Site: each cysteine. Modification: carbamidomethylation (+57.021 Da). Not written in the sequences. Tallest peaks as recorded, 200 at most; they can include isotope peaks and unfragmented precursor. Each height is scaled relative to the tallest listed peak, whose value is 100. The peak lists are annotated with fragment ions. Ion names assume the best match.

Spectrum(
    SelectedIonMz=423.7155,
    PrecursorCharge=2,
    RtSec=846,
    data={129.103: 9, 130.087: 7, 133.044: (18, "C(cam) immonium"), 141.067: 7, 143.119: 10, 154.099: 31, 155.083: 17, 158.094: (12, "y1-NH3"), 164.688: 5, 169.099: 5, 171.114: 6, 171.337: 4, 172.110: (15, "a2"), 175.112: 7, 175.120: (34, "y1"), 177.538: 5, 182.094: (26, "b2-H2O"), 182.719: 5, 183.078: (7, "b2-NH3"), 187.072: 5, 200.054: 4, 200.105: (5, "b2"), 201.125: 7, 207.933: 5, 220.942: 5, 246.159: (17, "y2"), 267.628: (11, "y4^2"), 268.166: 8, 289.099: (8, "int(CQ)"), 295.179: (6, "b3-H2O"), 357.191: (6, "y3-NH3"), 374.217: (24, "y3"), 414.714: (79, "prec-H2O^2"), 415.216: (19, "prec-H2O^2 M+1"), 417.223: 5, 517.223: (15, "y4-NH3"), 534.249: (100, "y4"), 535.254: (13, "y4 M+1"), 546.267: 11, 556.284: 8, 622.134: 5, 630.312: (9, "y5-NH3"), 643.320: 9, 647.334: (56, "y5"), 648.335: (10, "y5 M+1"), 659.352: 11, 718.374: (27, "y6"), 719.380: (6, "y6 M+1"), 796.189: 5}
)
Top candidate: QAICQAR
Reliability: 0.99
Not ruled out: none found
PTMs: only the fixed ones; Elemental formula: C33H59N13O11S; Calculated mass: 845.4178 Da; Precursor error: -1.6 ppm; Explained intensity: 72%; Bond coverage: 6 of 6; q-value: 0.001; From protein: Transcription elongation factor SPT6 (LOC113502227, A0A7E5WFP0); Taxon: Trichoplusia ni

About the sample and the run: The sample analysed here came from Trichoplusia ni. Peptides were produced with trypsin as the protease. Fragment spectra were generated by HCD and measured on Orbitrap Exploris 480.